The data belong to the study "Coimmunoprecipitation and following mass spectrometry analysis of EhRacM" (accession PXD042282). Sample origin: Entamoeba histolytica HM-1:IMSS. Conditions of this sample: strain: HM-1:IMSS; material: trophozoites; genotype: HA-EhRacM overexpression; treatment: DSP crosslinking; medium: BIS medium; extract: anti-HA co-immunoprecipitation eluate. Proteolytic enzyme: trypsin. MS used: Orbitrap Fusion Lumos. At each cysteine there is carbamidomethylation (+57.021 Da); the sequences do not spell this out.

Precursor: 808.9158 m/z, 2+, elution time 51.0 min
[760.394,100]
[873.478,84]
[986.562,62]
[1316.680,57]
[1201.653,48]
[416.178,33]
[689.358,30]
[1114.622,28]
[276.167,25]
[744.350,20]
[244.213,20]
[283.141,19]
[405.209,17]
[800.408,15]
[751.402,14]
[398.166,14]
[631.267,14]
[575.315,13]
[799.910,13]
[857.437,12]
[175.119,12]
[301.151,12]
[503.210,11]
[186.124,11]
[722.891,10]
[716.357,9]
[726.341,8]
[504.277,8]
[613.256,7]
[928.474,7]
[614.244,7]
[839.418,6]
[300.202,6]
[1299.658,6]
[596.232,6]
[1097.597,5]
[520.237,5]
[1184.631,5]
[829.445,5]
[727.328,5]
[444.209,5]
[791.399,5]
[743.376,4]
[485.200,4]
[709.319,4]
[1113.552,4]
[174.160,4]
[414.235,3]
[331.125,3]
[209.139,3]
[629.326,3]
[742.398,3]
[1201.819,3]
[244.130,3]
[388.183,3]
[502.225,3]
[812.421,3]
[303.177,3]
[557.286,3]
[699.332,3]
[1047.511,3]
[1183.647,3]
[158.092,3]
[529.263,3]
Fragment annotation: y(1)-NH3 158.092, y(1) 175.119, internal GK 186.124, internal KD 244.130, y(2) 276.167, b(3)-H2O 283.141, b(3) 301.151, internal DSQ 331.125, y(3)-NH3 388.183, b(4)-H2O 398.166, y(3) 405.209, b(4) 416.178, internal DSQL 444.209, b(5)-H2O 485.200, b(5) 503.210, y(4) 504.277, b(11)^2+ 557.286, y(5) 575.315, b(6)-H2O 613.256, b(6)-NH3 614.244, b(6) 631.267, y(6) 689.358, a(7) 716.357, y(13)^2+ 722.891, b(7)-H2O 726.341, b(7)-NH3 727.328, y(7)-NH3 743.376, b(7) 744.350, y(14)^2+ 751.402, y(7) 760.394, parent-H2O^2+ 799.910, parent-NH3^2+ 800.408, a(8) 829.445, b(8)-H2O 839.418, b(8) 857.437, y(8) 873.478, b(9) 928.474, y(9) 986.562, y(10)-NH3 1097.597, b(11) 1113.552, y(10) 1114.622, y(11)-H2O 1183.647, y(11)-NH3 1184.631, y(11) 1201.653, y(12)-NH3 1299.658, y(12) 1316.680
Peptide call: DGKDSQLIANAVETR
Assignment confidence: 99%
Mods: none; Explained intensity: 91%; Precursor neutral mass: 1615.817 Da; Residues whose order the peaks leave open: none